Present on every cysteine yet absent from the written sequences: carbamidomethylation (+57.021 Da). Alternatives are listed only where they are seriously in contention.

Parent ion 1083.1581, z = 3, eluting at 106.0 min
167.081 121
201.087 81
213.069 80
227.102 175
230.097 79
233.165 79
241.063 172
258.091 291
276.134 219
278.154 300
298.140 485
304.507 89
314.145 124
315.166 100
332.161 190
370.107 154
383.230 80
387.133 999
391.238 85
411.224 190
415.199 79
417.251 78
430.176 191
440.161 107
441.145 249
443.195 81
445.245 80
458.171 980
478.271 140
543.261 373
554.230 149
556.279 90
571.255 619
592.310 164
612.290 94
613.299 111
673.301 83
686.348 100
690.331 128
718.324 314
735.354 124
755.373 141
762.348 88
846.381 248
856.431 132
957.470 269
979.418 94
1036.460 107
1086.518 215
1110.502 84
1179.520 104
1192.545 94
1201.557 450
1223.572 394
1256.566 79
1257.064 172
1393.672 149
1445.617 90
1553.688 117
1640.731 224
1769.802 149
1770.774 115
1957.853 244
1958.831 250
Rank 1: CPEALFQPSFLGMESCGLHETTYNSIMK
ID confidence: 75%
Other candidates: CPEALFQPSFLGM[Oxidation]EACGIHETTYNSIMK [25%]
Observed mass: 3246.452 Da
Peaks accounted for for the first candidate:
mz,ion
278.154,y2
391.238,y3
478.271,y4
592.310,y5
755.373,y6
856.431,y7
957.470,y8
1086.518,y9
1223.572,y10
612.290,y10^2
1393.672,y12
1553.688,y13
1640.731,y14
1769.802,y15
1957.853,y17
979.418,y17^2
1201.557,y21^2
258.091,b2
387.133,b3
458.171,b4
571.255,b5
718.324,b6
846.381,b7
1192.545,y21-18^2
1256.566,y22-18^2
1257.064,y22-17^2
440.161,b4-18
230.097,a2
430.176,a4
543.261,a5
690.331,a6
201.087,int EA
227.102,int PE
276.134,int FQ
298.140,int PEA
315.166,int NSI
332.161,int PSF
411.224,int PEAL
445.245,int PSFL
686.348,int PEALFQ

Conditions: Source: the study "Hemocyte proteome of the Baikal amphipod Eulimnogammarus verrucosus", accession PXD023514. Sample details: organism: Eulimnogammarus verrucosus; material: hemocytes. The peptides come from proteins digested with trypsin. Which instrument? Q Exactive.